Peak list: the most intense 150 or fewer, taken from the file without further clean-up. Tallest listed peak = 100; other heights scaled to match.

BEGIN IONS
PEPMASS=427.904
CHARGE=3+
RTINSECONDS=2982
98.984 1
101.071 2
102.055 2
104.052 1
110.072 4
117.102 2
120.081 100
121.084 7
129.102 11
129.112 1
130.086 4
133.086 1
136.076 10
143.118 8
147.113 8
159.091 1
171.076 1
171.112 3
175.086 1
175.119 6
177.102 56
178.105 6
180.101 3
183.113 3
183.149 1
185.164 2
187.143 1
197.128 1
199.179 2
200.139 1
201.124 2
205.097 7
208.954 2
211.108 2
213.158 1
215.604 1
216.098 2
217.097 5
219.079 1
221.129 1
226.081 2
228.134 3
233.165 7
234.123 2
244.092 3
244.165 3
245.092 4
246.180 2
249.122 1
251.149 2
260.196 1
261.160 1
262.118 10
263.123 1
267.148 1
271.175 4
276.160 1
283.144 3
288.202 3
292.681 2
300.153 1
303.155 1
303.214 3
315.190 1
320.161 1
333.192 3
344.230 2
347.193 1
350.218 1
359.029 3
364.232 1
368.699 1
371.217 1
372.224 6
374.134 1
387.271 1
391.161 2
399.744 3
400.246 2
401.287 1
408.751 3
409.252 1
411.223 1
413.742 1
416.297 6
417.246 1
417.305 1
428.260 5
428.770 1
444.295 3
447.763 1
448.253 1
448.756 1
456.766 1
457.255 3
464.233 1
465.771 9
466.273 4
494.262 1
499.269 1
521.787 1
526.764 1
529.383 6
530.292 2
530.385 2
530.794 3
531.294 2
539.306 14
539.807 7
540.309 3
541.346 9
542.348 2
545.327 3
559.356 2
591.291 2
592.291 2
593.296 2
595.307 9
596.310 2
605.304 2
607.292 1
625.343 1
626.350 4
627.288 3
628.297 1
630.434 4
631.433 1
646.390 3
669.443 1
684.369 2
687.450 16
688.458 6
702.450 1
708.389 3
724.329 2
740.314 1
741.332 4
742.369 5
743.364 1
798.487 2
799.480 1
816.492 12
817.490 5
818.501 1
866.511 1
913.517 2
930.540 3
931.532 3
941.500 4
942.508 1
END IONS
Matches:
1. GFFNEGTIIRK: 0.99
Modifications: none
Molecular formula: C59H92N16O16
Source protein: m7GpppX diphosphatase (100121865, A0A7M7GFC5)
Residues: 98-108
Neutral mass: 1280.690 Da
Peaks accounted for:
- y_1+, 147.113
- y_2+, 303.214
- y_3+, 416.297
- y_4+, 529.383
- y_5+, 630.434
- y_6+, 687.450
- y_6++, 344.230
- y_7+, 816.492
- y_7++, 408.751
- y_8+, 930.540
- y_8++, 465.771
- y_9++, 539.306
- b_2+, 205.097
- y_1-H2O+, 129.102
- y_1-NH3+, 130.086
- y_3-NH3++, 200.139
- y_6-H2O+, 669.443
- y_7-H2O+, 798.487
- y_7-H2O++, 399.744
- y_8-NH3+, 913.517
- y_8-H2O++, 456.766
- y_8-NH3++, 457.255
- y_9-NH3++, 530.794
- a_2+, 177.102
- NE-CO internal, 216.098
- NE-H2O internal, 226.081
- FN-CO internal, 234.123
- NE internal, 244.092
- FN internal, 262.118
- FNE internal, 391.161
- imm E, 102.055
- imm F, 120.081
- imm R, 129.112
- imm F M+1, 121.084
- a_2+ M+1, 178.105
- FN internal M+1, 263.123
- y_7-H2O++ M+1, 400.246
- y_7++ M+1, 409.252
- y_3+ M+1, 417.305
- y_8++ M+1, 466.273
- y_4+ M+1, 530.385
- y_9-NH3++ M+1, 531.294
- y_9++ M+1, 539.807
- y_9++ M+2, 540.309
- y_5+ M+1, 631.433
- y_6+ M+1, 688.458
- y_7+ M+1, 817.490
- y_7+ M+2, 818.501

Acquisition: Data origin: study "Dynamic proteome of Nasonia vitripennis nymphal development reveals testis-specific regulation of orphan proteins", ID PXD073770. The origin of the sample is Nasonia vitripennis. Digestion of the proteins employed trypsin. Instrument: Q Exactive HF.